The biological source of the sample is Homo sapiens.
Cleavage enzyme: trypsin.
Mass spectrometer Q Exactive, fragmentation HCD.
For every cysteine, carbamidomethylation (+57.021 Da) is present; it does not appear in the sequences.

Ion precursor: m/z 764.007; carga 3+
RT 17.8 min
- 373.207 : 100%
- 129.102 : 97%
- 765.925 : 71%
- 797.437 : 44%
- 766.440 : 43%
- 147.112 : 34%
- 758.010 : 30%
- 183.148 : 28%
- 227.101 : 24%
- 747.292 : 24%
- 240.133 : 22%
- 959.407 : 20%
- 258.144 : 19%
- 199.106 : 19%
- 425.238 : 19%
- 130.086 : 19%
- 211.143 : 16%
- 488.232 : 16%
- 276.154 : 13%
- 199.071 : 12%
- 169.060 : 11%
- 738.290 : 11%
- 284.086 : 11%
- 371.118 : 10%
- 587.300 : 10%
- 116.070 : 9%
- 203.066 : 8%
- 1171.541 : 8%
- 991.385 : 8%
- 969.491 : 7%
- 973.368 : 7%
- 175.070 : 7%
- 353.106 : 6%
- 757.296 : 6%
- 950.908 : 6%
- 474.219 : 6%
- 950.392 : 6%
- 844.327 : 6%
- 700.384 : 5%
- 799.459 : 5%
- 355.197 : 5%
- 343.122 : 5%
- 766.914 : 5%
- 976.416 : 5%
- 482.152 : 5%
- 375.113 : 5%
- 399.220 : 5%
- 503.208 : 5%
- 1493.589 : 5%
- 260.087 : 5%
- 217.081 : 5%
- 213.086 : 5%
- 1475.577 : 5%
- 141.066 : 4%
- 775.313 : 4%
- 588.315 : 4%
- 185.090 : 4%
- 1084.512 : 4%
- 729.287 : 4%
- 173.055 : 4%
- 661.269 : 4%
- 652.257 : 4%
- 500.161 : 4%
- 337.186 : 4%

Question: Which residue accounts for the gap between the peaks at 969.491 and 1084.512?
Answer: Measured gap 115.021 versus residue mass 115.027: a match to aspartate (D).

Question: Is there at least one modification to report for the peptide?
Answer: No modification to report.

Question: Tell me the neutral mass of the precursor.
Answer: 2288.999 Da = 3 × (m/z − 1.00728).

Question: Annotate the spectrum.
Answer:
129.102 → y1-H2O
130.086 → y1-NH3
147.112 → y1
169.060 → b2-H2O
173.055 → GD internal
175.070 → DS-CO internal
183.148 → PI-CO internal
185.090 → DP-CO internal
199.071 → SE-H2O internal
199.106 → PE-CO internal
203.066 → DS internal
211.143 → PI internal
213.086 → DP internal
217.081 → SE internal
227.101 → PE internal
258.144 → y2-H2O
260.087 → GDS internal
276.154 → y2
284.086 → b3-H2O
355.197 → y3-H2O
371.118 → b4-H2O
373.207 → y3
375.113 → SDGD internal
399.220 → y7++
425.238 → DPIV internal
474.219 → SEKE internal
488.232 → y4
500.161 → b5-H2O
587.300 → y5
661.269 → b12++
700.384 → y6
738.290 → b14-H2O++
747.292 → b14++
757.296 → b7-H2O
758.010 → parent-H2O+++
775.313 → b7
797.437 → y7
844.327 → b8-H2O
959.407 → b18++
969.491 → y9
973.368 → b9-H2O
991.385 → b9
1084.512 → y10
1171.541 → y11
1475.577 → b14-H2O
1493.589 → b14

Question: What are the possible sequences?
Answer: EGDSEKESEKSDGDPIVDPEK
ID confidence: confident
Not ruled out: none in contention

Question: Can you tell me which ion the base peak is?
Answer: m/z 373.207: y3, the last 3 residues (PEK), charge 1+.

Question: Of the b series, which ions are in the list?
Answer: b7, b9, b12, b14 and b18.